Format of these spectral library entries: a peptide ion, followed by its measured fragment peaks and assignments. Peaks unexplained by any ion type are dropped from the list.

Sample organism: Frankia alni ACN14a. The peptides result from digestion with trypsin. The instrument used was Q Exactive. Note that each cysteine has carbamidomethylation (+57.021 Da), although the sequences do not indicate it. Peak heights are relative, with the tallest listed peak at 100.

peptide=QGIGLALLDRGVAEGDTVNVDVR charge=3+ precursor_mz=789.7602
168.08	15	b2-H2O
169.06	5	b2-NH3
171.11	10	internal GI
175.12	34	y1
185.13	5	internal LA
186.09	22	b2
201.12	5	internal TV
274.19	100	y2
281.16	5	b3-H2O
282.14	22	b3-NH3
299.17	22	b3
338.18	6	b4-H2O
339.17	31	b4-NH3
452.25	18	b5-NH3
523.29	11	b6-NH3
602.33	13	y5
701.39	7	y6
743.89	17	y14 2+
774.41	5	b16-H2O 2+
783.75	40	precursor-H2O 3+
801.39	10	y15 2+
802.44	22	y7
857.94	21	y16 2+
905.47	6	y17-H2O 2+
905.98	8	y17-H2O 2+ iso1
914.48	38	y17 2+
917.47	7	y8
931.49	7	b19-H2O 2+
950.00	67	y18 2+
974.49	22	y9
998.02	6	y19-NH3 2+
1006.55	14	y19 2+
1035.05	59	y20 2+
1038.54	18	b21-H2O 2+
1120.11	12	y22 2+
1174.57	13	y11
Confidence: 0.99